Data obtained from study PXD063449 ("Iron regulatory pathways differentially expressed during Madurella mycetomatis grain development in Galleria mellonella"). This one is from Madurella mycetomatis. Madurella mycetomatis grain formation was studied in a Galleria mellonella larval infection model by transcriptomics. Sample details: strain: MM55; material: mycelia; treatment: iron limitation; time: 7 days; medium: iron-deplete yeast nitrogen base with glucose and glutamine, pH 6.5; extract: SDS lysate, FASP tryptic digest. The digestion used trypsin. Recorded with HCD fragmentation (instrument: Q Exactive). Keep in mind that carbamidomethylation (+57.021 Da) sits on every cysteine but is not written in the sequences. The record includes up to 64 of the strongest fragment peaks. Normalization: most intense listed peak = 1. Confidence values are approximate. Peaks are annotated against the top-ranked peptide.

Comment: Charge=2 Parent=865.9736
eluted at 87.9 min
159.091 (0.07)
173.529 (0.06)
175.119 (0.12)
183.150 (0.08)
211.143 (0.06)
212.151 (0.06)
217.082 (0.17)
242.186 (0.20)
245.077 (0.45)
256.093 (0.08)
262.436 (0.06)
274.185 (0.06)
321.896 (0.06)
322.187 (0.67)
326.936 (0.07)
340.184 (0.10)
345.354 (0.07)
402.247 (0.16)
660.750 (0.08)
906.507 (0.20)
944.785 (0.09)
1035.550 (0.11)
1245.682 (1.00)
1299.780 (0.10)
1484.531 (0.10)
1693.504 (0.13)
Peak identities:
1245.682,y11
322.187,y2
245.077,b2
906.507,y8
242.186,internal LK
217.082,a2
175.119,y1
1035.550,y9
340.184,internal PLE
183.150,internal PL-CO
211.143,internal PL
Possible sequences:
  DELKPLEALLTADFR (90%)
Precursor error: +4.4 ppm
Share of listed intensity explained: 72%
Backbone bonds with an ion: 6 of 14
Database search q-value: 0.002
Protein's organism: Madurella mycetomatis
Precursor neutral mass: 1729.933 Da
Peptide ends: one end was not made by the enzyme
Residues the ladder does not order: D1-E2, L3-K4, P5-L6, A8-D13